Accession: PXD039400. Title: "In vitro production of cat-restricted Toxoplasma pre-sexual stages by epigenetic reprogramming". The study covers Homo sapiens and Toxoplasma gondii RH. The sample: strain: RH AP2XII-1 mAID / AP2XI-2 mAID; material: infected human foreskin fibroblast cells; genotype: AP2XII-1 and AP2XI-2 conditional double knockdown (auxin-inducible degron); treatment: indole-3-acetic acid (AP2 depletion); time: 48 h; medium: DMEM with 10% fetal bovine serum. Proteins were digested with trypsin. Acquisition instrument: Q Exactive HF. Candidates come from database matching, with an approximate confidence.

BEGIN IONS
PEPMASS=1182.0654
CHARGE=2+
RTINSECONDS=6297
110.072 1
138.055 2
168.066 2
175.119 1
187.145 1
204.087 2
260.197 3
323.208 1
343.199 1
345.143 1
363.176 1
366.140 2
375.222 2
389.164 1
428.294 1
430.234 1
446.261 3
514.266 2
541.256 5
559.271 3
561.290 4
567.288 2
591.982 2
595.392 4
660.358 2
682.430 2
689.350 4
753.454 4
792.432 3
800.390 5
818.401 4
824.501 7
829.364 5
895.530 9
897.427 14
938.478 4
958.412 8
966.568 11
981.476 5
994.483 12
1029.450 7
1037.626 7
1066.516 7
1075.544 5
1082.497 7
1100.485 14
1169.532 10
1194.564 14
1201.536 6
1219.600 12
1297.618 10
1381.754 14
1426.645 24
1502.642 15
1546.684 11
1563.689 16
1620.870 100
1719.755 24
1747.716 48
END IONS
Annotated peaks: 1426.645 -> y12 | 1563.689 -> y13 | 1100.485 -> b19-NH3^2 | 1194.564 -> b10 | 1546.684 -> y13-NH3 | 1169.532 -> y10 | 1066.516 -> b9 | 1082.497 -> y9 | 541.256 -> b5-H2O | 800.390 -> y7-H2O | 829.364 -> b14-NH3^2 | 561.290 -> y5 | 818.401 -> y7 | 689.350 -> y6 | 559.271 -> b5 | 260.197 -> y2 | 446.261 -> y4 | 375.222 -> y3 | 343.199 -> b3 | 345.143 -> int QSE | 110.072 -> immonium H | 430.234 -> b4 | 187.145 -> a2
Peptide call: TIQSEIQHEQSTYEQDADLK
Confidence in the match: very likely
Could also be: none found
Explained intensity: 30% | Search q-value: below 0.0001 | Protein match: Glycoprotein (BN1205_031090, B9PZL6) | Position in protein: 103-122 | Species: Toxoplasma gondii | Order not shown by the fragments: T1-Q3, I6-Q7, T12-Y13, L19-K20